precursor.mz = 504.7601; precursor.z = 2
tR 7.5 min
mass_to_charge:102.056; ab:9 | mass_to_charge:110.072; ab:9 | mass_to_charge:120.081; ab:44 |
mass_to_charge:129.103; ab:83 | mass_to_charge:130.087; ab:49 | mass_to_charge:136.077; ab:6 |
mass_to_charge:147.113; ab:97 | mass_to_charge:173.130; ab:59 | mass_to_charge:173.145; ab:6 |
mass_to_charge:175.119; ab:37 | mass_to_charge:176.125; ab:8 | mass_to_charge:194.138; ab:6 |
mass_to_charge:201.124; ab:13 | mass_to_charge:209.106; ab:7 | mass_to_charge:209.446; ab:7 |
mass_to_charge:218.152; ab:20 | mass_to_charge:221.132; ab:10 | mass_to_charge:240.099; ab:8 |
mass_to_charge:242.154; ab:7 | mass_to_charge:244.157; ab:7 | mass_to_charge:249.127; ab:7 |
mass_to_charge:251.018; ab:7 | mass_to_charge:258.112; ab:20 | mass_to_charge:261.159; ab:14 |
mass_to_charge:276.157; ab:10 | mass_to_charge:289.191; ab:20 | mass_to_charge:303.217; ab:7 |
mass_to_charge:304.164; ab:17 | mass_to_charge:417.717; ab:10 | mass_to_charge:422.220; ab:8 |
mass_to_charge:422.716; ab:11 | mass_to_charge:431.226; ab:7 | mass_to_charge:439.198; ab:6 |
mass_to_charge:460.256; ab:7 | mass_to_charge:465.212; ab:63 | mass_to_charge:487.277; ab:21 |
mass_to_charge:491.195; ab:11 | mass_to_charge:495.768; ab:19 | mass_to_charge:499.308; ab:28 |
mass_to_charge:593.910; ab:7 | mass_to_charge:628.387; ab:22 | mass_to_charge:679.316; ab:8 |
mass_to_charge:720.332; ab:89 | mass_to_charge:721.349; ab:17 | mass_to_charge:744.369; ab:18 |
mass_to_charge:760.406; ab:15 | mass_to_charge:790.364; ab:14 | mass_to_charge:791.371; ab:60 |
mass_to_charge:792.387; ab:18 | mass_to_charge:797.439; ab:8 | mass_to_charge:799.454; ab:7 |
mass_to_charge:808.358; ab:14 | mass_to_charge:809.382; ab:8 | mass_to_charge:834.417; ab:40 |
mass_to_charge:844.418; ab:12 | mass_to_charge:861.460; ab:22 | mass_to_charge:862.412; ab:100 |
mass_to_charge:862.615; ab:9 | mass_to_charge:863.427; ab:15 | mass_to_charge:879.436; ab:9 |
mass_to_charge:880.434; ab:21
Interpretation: FTAREDAAK
Confidence in the match: 95%
Mods: none; Elemental formula: C43H69N13O15; Backbone bonds with an ion: 5 of 8; Order taken from the database: A3-D6
Peak annotations:
mass_to_charge:102.056; ab:9; ion:Imm-E | mass_to_charge:110.072; ab:9; ion:? | mass_to_charge:120.081; ab:44; ion:Imm-F |
mass_to_charge:129.103; ab:83; ion:y1-H2O | mass_to_charge:130.087; ab:49; ion:y1-NH3 | mass_to_charge:136.077; ab:6; ion:? |
mass_to_charge:147.113; ab:97; ion:y1 | mass_to_charge:173.130; ab:59; ion:? | mass_to_charge:173.145; ab:6; ion:? |
mass_to_charge:175.119; ab:37; ion:? | mass_to_charge:176.125; ab:8; ion:? | mass_to_charge:194.138; ab:6; ion:? |
mass_to_charge:201.124; ab:13; ion:y2-NH3 | mass_to_charge:209.106; ab:7; ion:? | mass_to_charge:209.446; ab:7; ion:? |
mass_to_charge:218.152; ab:20; ion:y2 | mass_to_charge:221.132; ab:10; ion:a2 | mass_to_charge:240.099; ab:8; ion:? |
mass_to_charge:242.154; ab:7; ion:? | mass_to_charge:244.157; ab:7; ion:? | mass_to_charge:249.127; ab:7; ion:b2 |
mass_to_charge:251.018; ab:7; ion:? | mass_to_charge:258.112; ab:20; ion:DAA internal | mass_to_charge:261.159; ab:14; ion:? |
mass_to_charge:276.157; ab:10; ion:? | mass_to_charge:289.191; ab:20; ion:y3 | mass_to_charge:303.217; ab:7; ion:? |
mass_to_charge:304.164; ab:17; ion:? | mass_to_charge:417.717; ab:10; ion:? | mass_to_charge:422.220; ab:8; ion:y8-H2O++ |
mass_to_charge:422.716; ab:11; ion:y8-NH3++ | mass_to_charge:431.226; ab:7; ion:y8++ | mass_to_charge:439.198; ab:6; ion:? |
mass_to_charge:460.256; ab:7; ion:? | mass_to_charge:465.212; ab:63; ion:? | mass_to_charge:487.277; ab:21; ion:? |
mass_to_charge:491.195; ab:11; ion:? | mass_to_charge:495.768; ab:19; ion:p-H2O++ | mass_to_charge:499.308; ab:28; ion:? |
mass_to_charge:593.910; ab:7; ion:? | mass_to_charge:628.387; ab:22; ion:? | mass_to_charge:679.316; ab:8; ion:? |
mass_to_charge:720.332; ab:89; ion:b6 | mass_to_charge:721.349; ab:17; ion:? | mass_to_charge:744.369; ab:18; ion:? |
mass_to_charge:760.406; ab:15; ion:y7 | mass_to_charge:790.364; ab:14; ion:? | mass_to_charge:791.371; ab:60; ion:b7 |
mass_to_charge:792.387; ab:18; ion:? | mass_to_charge:797.439; ab:8; ion:? | mass_to_charge:799.454; ab:7; ion:? |
mass_to_charge:808.358; ab:14; ion:? | mass_to_charge:809.382; ab:8; ion:? | mass_to_charge:834.417; ab:40; ion:a8 |
mass_to_charge:844.418; ab:12; ion:y8-NH3 | mass_to_charge:861.460; ab:22; ion:y8 | mass_to_charge:862.412; ab:100; ion:b8 |
mass_to_charge:862.615; ab:9; ion:? | mass_to_charge:863.427; ab:15; ion:? | mass_to_charge:879.436; ab:9; ion:? |
mass_to_charge:880.434; ab:21; ion:?

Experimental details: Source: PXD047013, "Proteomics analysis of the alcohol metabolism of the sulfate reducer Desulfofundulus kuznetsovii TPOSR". The sample was prepared from Desulfofundulus sp. TPOSR. Protease for the digest: trypsin. Spectra from Orbitrap Exploris 480, fragmentation method HCD.